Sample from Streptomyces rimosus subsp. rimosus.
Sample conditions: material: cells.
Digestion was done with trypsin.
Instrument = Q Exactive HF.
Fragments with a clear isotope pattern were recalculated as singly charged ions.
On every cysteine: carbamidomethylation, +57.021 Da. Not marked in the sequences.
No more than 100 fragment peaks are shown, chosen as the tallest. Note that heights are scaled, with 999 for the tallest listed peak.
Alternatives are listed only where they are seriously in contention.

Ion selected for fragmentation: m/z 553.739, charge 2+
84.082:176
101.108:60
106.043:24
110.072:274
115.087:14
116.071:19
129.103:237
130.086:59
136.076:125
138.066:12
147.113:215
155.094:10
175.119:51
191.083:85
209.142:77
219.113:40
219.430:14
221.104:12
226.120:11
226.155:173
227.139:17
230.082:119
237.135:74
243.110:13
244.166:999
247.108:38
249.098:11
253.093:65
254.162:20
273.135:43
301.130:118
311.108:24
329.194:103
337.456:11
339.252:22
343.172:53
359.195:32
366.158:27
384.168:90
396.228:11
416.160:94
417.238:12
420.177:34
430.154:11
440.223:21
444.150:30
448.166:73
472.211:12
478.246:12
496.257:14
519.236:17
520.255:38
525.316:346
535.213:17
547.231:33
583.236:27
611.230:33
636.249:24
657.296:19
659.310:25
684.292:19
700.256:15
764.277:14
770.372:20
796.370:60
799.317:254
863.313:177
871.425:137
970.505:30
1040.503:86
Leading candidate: YM(ox)HYHDPK
Match confidence: very high, 99%
Next best: -
Mods: oxidation on M2
Share of listed intensity explained: 69%
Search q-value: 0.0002
Source protein: Calcineurin-like phosphoesterase (SRIMR7_00745, A0ABY3YSV6)
Species: Streptomyces rimosus
Fragment assignments:
- y2, 244.166
- immonium H, 110.072
- b6-CH4SO, 799.317
- y1-H2O, 129.103
- y1, 147.113
- b6, 863.313
- immonium K-NH3, 84.082
- y2-H2O, 226.155
- immonium Y, 136.076
- internal HY, 301.130
- internal YHD, 416.160
- b3-CH4SO, 384.168
- b3, 448.166
- internal HD, 253.093
- immonium K, 101.108
- y6, 796.370
- y1-NH3, 130.086
- internal HY-CO, 273.135
- b2-CH4SO, 247.108
- a3, 420.177
- b4, 611.230
- b4-CH4SO, 547.231
- y3, 359.195
- a4, 583.236
- y5, 659.310
- b2, 311.108
- b5-CH4SO, 684.292
- y2-NH3, 227.139
- y4, 496.257
- y4-H2O, 478.246
- y7^2, 472.211
- b3-H2O, 430.154